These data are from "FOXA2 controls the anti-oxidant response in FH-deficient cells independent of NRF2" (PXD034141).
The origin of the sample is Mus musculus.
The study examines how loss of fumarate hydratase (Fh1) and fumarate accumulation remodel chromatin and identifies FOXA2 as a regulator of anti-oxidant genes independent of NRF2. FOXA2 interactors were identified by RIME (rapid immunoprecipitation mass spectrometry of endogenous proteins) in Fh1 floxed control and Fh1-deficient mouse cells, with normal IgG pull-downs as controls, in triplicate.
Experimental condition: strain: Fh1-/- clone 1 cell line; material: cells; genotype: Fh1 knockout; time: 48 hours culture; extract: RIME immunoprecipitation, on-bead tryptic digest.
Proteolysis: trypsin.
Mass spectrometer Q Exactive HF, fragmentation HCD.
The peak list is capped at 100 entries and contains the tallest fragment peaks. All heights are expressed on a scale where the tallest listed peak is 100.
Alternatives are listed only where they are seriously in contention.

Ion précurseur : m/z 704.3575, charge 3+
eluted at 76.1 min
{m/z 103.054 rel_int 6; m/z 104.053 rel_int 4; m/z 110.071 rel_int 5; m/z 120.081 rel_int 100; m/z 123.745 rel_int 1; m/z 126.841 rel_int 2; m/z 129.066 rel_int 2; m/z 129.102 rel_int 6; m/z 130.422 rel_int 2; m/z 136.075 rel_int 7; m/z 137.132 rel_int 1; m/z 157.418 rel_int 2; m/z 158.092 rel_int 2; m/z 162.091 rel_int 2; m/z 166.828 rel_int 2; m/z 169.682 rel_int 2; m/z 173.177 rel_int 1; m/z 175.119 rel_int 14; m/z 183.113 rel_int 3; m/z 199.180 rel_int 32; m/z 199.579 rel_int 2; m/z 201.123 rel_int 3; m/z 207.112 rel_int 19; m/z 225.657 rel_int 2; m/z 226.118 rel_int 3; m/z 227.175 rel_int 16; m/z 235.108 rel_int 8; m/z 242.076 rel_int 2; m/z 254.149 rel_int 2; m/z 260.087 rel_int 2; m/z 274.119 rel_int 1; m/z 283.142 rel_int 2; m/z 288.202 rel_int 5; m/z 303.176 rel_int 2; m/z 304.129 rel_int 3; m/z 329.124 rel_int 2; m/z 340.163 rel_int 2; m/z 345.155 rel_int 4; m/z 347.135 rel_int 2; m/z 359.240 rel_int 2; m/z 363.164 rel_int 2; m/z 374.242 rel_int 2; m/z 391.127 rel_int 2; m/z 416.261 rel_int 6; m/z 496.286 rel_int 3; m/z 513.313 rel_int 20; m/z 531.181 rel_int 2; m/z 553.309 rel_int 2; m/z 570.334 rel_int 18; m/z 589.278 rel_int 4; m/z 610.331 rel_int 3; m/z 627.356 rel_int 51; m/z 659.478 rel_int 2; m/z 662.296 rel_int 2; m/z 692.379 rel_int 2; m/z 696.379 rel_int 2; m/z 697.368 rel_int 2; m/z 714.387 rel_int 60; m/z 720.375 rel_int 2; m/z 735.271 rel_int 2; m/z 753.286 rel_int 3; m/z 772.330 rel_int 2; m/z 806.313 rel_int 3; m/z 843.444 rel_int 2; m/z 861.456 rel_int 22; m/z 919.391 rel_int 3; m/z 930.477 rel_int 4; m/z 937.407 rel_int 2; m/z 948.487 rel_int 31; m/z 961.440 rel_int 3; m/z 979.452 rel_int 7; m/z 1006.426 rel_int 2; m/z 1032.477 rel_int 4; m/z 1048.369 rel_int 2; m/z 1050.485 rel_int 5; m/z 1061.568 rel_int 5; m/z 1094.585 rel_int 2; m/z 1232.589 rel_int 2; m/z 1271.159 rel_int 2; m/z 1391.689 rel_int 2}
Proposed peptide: LIFGGTMGSN[+0.9840]ALSFSGGPGALR [near certain]
Modifications: deamidation on N10; Elemental formula: C93H147N25O29S; Calculated monoisotopic mass: 2110.0517 Da; Intensity explained: 84%; Bonds covered: 15 of 21; From protein: Keratin, type II cytoskeletal 7 (Krt7, Q9DCV7); Residues: 420-441; Species: Mus musculus; Observed mass: 2110.051 Da
Fragment ions: 104.053 -> imm. M | 120.081 -> imm. F | 129.066 -> internal GA | 158.092 -> y1-17 | 175.119 -> y1 | 183.113 -> internal LS-18 | 199.180 -> a2 | 201.123 -> internal LS | 207.112 -> internal SF-28 | 226.118 -> internal PGA | 227.175 -> b2 | 235.108 -> internal SF | 242.076 -> internal GSN[+0.9840]-18 | 260.087 -> internal GSN[+0.9840] | 283.142 -> internal GPGA | 288.202 -> y2 | 347.135 -> internal GGTM | 359.240 -> y3 | 363.164 -> internal FGGT | 374.242 -> b3 | 391.127 -> internal MGSN[+0.9840] | 416.261 -> y4 | 496.286 -> y5-17 | 513.313 -> y5 | 553.309 -> y6-17 | 570.334 -> y6 | 610.331 -> y7-17 | 627.356 -> y7 | 692.379 -> a7 | 696.379 -> y8-18 | 714.387 -> y8 | 720.375 -> b7 | 843.444 -> y9-18 | 861.456 -> y9 | 930.477 -> y10-18 | 948.487 -> y10 | 961.440 -> b10-18 | 979.452 -> b10 | 1032.477 -> b11-18 | 1050.485 -> b11 | 1061.568 -> y11 | 1232.589 -> b13-18 | 1391.689 -> y15